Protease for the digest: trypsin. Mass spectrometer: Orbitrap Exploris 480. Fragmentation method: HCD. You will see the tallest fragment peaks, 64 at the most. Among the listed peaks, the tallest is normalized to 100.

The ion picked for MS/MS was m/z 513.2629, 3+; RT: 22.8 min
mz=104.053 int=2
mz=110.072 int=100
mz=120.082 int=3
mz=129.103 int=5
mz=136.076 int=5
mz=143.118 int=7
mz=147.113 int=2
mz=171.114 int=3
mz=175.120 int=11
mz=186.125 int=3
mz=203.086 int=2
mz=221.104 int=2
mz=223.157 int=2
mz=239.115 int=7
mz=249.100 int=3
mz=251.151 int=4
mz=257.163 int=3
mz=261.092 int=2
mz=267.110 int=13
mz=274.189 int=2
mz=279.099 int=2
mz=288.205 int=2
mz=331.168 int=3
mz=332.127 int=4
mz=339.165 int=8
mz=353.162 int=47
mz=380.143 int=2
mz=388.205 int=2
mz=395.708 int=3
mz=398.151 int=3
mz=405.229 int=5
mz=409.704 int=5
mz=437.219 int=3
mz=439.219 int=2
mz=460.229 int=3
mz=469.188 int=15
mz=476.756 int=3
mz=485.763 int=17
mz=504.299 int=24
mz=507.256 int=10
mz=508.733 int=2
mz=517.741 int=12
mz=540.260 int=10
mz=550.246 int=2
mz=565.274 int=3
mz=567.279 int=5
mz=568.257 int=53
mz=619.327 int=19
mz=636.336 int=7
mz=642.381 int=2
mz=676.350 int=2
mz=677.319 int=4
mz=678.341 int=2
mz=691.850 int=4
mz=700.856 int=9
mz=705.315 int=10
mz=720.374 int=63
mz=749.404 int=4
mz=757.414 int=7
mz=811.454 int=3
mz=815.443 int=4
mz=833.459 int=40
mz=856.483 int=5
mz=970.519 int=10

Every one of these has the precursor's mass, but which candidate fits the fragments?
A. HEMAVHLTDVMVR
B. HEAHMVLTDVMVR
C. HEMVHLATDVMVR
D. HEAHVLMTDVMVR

A, which is HEMAVHLTDVMVR. b and y ions matched to peaks: 21 for A, 16 for B, 14 for C and 13 for D.

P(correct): 99%
Assigned peaks: 110.072 = imm H, 720.374 = y6+, 568.257 = b5+, 353.162 = b6++, 833.459 = y7+, 504.299 = y4+, 619.327 = y5+, 485.763 = y8++, 469.188 = b4+, 267.110 = b2+, 517.741 = b9++, 175.120 = y1+, 507.256 = parent-H2O+++, 970.519 = y8+, 540.260 = a5+, 705.315 = b6+, 700.856 = y12++, 636.336 = y11++, 239.115 = a2+, 143.118 = int AV-CO, 409.704 = b7++, 405.229 = y3+, 567.279 = b10++, 251.151 = int HL, 677.319 = a6+, 332.127 = int EMA, 815.443 = y7-H2O+, 691.850 = y12-H2O++, 476.756 = y8-H2O++, 460.229 = b8++, 398.151 = b3+, 249.100 = b2-H2O+, 171.114 = int AV, 257.163 = y2-NH3+, 508.733 = b9-H2O++, 550.246 = b5-H2O+, 380.143 = b3-H2O+, 203.086 = int MA, 223.157 = int HL-CO, 388.205 = y3-NH3+, 261.092 = int EM, 274.189 = y2+, 104.053 = imm M